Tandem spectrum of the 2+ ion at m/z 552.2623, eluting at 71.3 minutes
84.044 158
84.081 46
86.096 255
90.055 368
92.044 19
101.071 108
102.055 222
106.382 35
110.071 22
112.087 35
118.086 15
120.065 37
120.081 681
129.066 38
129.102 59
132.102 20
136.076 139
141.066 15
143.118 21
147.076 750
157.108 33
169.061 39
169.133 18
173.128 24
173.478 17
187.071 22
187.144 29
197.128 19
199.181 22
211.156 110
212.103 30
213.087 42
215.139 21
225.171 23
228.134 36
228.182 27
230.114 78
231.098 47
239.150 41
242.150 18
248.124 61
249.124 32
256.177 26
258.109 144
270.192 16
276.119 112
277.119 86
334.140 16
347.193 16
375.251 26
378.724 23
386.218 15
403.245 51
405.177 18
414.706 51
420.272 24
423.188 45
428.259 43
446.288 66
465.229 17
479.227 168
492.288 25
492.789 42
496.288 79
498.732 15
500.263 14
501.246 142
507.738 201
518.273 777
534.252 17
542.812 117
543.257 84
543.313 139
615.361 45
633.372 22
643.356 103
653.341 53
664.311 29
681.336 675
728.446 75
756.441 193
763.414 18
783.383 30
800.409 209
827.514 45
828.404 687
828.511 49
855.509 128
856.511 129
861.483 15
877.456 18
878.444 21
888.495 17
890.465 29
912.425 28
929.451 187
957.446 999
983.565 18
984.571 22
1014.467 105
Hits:
#1 RVFDYFEGA: firm
Backbone bonds with an ion: 7 of 8; Source protein: SR-related and CTD-associated factor 8 (SCAF8, Q9UPN6); Taxon: Homo sapiens; Order not shown by the fragments: R1-V2
What each peak is: 957.446 = b7; 518.273 = b4; 147.076 = y2; 828.404 = b6; 120.081 = F immonium; 681.336 = b5; 90.055 = y1; 102.055 = E immonium; 800.409 = a6; 507.738 = b8 2+; 929.451 = a7; 479.227 = b7 2+; 84.044 = E-H2O immonium; 258.109 = y3-H2O; 501.246 = b4-NH3; 136.076 = Y immonium; 276.119 = y3; 1014.467 = b8; 277.119 = int(FE); 543.257 = precursor-H2O 2+; 653.341 = a5; 414.706 = b6 2+; 403.245 = b3; 423.188 = y4; 239.150 = b2-NH3; 169.061 = int(EG-H2O); 129.066 = y2-H2O; 112.087 = R-NH3 immonium; 249.124 = int(FE-CO); 664.311 = b5-NH3; 228.182 = a2; 375.251 = a3; 256.177 = b2; 187.071 = int(EG); 405.177 = y4-H2O; 334.140 = int(FEG); 498.732 = b8-H2O 2+; 386.218 = b3-NH3; 500.263 = b4-H2O
Likely interfering peptide: RLPEFIVQT, charge 2, m/z 551.82; its peaks: 120.065 = y1; 248.124 = y2; 270.192 = b2; 347.193 = y3; 496.288 = b4; 643.356 = b5; 756.441 = b6; 855.509 = b7; 983.565 = b8

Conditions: The biological source of the sample is Homo sapiens. Sample conditions: run type: fraction series; strain: SK-N-MC expressing HLA-A*02:01; material: cells; health: Ewing sarcoma; treatment: interferon gamma; dose: 100 IU/mL; time: 24 h; extract: HLA class I peptides (bb7.2 immunoprecipitation); fraction: 3. The experiment did not involve protease digestion of the sample. The peptide ions were fragmented by HCD; the mass spectrometer was Orbitrap Fusion.